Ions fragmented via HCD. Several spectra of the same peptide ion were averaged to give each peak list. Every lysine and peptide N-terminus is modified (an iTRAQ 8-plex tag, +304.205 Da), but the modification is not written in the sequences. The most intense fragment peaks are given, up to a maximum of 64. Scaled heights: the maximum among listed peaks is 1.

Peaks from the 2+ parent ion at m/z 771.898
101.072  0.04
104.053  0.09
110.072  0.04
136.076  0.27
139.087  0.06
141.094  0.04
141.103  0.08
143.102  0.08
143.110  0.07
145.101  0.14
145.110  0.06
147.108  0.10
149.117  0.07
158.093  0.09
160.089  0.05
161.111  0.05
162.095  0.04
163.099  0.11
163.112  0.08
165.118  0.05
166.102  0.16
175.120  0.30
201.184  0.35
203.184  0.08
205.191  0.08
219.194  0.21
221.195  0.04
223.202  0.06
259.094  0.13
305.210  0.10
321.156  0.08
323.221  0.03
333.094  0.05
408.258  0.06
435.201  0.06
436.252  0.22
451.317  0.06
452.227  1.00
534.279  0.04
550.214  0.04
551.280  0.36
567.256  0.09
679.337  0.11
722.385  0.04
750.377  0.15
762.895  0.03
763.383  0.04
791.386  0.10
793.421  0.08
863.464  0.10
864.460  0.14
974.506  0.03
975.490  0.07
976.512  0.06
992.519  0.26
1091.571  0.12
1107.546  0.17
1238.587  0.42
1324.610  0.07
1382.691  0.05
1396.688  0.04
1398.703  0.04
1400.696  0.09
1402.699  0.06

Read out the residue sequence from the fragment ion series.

Precursor (2+) at m/z 771.898: neutral mass 1541.781 Da.

For the y series, read from the C-terminus and start from water plus a proton (19.018):
y1 175.120: +156.102 = R
y(n) 452.227: +277.107 = possibly N + Y
y(n) 567.256: +115.029 = D
y(n) 793.421: +226.165 = possibly L/I + L/I
y(n) 864.460: +71.039 = A
y(n) 992.519: +128.059 = Q
y(n) 1107.546: +115.027 = D
What is left from the last y ion to MH+: 435.24 = M with the terminal +304.21

Here is the b series, read from the N-terminus and starting from a proton (1.007):
b1 436.252: +435.245 = M with the terminal +304.21
b2 551.280: +115.028 = D
b3 679.337: +128.057 = Q
b4 750.377: +71.040 = A
b5 863.464: +113.087 = L/I
b7 1091.571: +228.107 = possibly D + L/I, or E + V, or M + P

Joining the ladders at b 863.464 and y 567.256: 113.08 = L/I

Partial sequence: MDQALLD<gap 277.107>R. Leu and Ile weigh the same, so both are written L.

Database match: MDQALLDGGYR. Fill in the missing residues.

The gap of 277.107 is GGY, calculated 277.106.
The whole peptide comes to 1541.781 Da, against 1541.781 measured.

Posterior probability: 99%
Ion assignments: 175.120: y1 | 452.227: y4 | 567.256: y5 | 793.421: y7 | 864.460: y8 | 992.519: y9 | 1107.546: y10 | 436.252: b1 | 551.280: b2 | 679.337: b3 | 750.377: b4 | 863.464: b5 | 1091.571: b7 | 158.093: y1-NH3 | 321.156: y2-NH3 | 435.201: y4-NH3 | 974.506: y9-H2O | 975.490: y9-NH3 | 408.258: a1 | 722.385: a4 | 762.895: p-H2O++ | 763.383: p-NH3++ | 101.072: imm. Q | 104.053: imm. M | 136.076: imm. Y | 305.210: tag ion